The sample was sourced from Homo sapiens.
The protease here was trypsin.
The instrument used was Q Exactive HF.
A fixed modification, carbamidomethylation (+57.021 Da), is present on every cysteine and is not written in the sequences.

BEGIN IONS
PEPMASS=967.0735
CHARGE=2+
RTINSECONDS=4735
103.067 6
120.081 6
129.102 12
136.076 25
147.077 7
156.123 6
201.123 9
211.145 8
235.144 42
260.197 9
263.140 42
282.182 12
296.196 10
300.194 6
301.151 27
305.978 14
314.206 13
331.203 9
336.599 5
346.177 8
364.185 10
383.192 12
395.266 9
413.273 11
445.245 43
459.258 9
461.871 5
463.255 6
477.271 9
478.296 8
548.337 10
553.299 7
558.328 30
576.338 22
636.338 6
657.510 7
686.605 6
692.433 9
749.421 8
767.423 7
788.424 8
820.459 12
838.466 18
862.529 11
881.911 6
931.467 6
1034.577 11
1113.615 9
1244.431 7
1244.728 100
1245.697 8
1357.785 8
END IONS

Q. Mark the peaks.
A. 120.08 immonium F | 136.08 immonium Y | 201.12 internal IS | 211.15 internal LP | 235.14 a2 | 260.20 y2 | 263.14 b2 | 296.20 internal ISL-H2O | 314.21 internal ISL | 346.18 internal YIS-H2O | 364.19 internal YIS | 383.19 internal PLGD | 445.25 b4-H2O | 463.26 b4 | 477.27 internal YISL | 478.30 y4 | 553.30 internal PLGDGL | 558.33 b5-H2O | 576.34 b5 | 692.43 y6 | 862.53 y8 | 1034.58 y10 | 1244.73 y12 | 1357.79 y13

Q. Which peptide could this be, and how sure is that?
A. VYISLLPLGDGLTLAFKI
Assignment confidence: 0.99
Next best: none in contention

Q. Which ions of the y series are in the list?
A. y2, y4, y6, y8, y10, y12 and y13.

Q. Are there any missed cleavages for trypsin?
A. 1, located after K17.

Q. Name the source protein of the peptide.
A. Catechol O-methyltransferase domain-containing protein 1 (COMTD1, Q86VU5), residues 245 to 262.

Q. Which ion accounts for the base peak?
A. m/z: 1244.728 | Ion: y12 | Description: the last 12 residues (PLGDGLTLAFKI), charge 1+